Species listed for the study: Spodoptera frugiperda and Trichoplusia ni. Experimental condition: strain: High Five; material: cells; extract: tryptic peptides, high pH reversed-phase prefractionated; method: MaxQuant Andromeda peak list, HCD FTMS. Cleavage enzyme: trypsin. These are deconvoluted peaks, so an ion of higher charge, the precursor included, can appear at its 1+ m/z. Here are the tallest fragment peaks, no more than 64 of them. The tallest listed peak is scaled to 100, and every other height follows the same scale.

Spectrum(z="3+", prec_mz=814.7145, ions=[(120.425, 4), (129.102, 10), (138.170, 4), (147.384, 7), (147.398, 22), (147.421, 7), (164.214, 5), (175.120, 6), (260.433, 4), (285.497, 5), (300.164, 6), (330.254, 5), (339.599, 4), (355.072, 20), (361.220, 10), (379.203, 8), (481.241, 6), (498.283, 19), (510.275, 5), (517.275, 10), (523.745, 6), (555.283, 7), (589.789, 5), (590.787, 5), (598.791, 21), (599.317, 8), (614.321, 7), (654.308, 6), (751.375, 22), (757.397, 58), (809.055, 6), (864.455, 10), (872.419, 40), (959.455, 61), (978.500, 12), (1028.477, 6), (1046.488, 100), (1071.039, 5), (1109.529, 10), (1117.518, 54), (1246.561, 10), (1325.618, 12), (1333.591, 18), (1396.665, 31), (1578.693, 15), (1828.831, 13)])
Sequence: KENLEHLGGMSEASSDGTTHSVR, almost certain
Modified residues: none
Error: -1.0 ppm
Bond coverage: 15 of 22
Precursor neutral mass: 2441.122 Da
Annotation: 175.120 = y1; 361.220 = y3; 498.283 = y4; 599.317 = y5; 300.164 = y5(2+); 757.397 = y7; 379.203 = y7(2+); 872.419 = y8; 959.455 = y9; 1046.488 = y10; 523.745 = y10(2+); 1117.518 = y11; 1246.561 = y12; 1333.591 = y13; 1578.693 = y16; 1828.831 = y18; 614.321 = b5; 751.375 = b6; 864.455 = b7; 978.500 = b9; 1109.529 = b10; 555.283 = b10(2+); 598.791 = b11(2+); 1325.618 = b12; 1396.665 = b13; 1028.477 = y10-H2O; 481.241 = b9-NH3(2+); 589.789 = b11-H2O(2+); 654.308 = b12-H2O(2+); 809.055 = p-NH3(3+)